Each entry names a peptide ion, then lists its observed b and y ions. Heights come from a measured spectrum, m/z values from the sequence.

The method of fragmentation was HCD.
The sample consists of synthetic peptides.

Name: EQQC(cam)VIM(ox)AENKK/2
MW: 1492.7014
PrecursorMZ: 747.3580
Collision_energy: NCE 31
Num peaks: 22
147.113 23 y1
258.108 45 b2
275.208 16 y2
386.167 20 b3
389.251 36 y3
425.229 4 y7²⁺
474.763 2 y8²⁺
518.293 25 y4
546.198 12 b4
554.778 12 y9²⁺
589.330 46 y5
618.807 36 y10²⁺
645.266 11 b5
682.837 11 y11²⁺
736.366 86 y6
758.350 5 b6
849.450 100 y7
905.386 4 b7
948.518 52 y8
976.423 2 b8
1108.549 73 y9
1236.608 39 y10

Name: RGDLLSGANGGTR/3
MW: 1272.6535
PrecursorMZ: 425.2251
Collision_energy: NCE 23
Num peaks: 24
175.119 4 y1
252.630 13 y5²⁺
276.167 1 y2
278.166 10 b5²⁺
288.148 2 y6²⁺
316.659 8 y7²⁺
321.682 11 b6²⁺
329.157 13 b3
333.188 11 y3
350.193 5 b7²⁺
360.175 23 y8²⁺
385.711 2 b8²⁺
390.210 60 y4
416.717 9 y9²⁺
442.241 100 b4
471.244 5 b10²⁺
504.252 85 y5
555.325 78 b5
575.290 17 y6
632.311 42 y7
642.357 22 b6
699.378 52 b7
719.343 55 y8
770.416 24 b8

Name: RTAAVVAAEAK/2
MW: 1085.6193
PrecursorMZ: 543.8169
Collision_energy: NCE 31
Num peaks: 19
147.113 39 y1
218.150 82 y2
299.687 7 b6²⁺
335.206 26 b7²⁺
347.193 9 y3
370.724 25 b8²⁺
379.724 3 y8²⁺
400.230 3 b4
418.230 11 y4
435.246 8 b9²⁺
489.267 10 y5
499.299 10 b5
588.335 5 y6
598.367 25 b6
669.404 33 b7
740.441 39 b8
869.484 100 b9
930.525 3 y10
940.521 38 b10

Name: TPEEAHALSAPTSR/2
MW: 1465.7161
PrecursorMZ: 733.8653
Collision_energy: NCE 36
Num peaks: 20
175.119 14 y1
199.108 19 b2
262.151 4 y2
328.150 13 b3
457.193 15 b4
460.251 23 y4
470.254 20 y9²⁺
505.773 6 y10²⁺
528.230 12 b5
531.289 16 y5
618.321 47 y6
634.815 4 y12²⁺
683.341 23 y13²⁺
731.405 65 y7
736.326 12 b7
802.442 100 y8
939.501 62 y9
1010.538 34 y10
1139.580 19 y11
1268.623 15 y12

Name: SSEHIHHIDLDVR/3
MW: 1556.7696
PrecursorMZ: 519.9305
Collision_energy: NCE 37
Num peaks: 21
175.071 5 b2
175.119 13 y1
274.187 100 y2
389.214 4 y3
414.691 7 b7²⁺
434.238 9 y7²⁺
441.173 14 b4
502.298 12 y4
502.767 6 y8²⁺
528.747 6 b9²⁺
554.257 11 b5
559.309 2 y9²⁺
617.325 26 y5
627.839 2 y10²⁺
642.802 3 b11²⁺
691.316 13 b6
692.336 3 b12²⁺
730.409 22 y6
828.375 4 b7
867.468 13 y7
1004.527 9 y8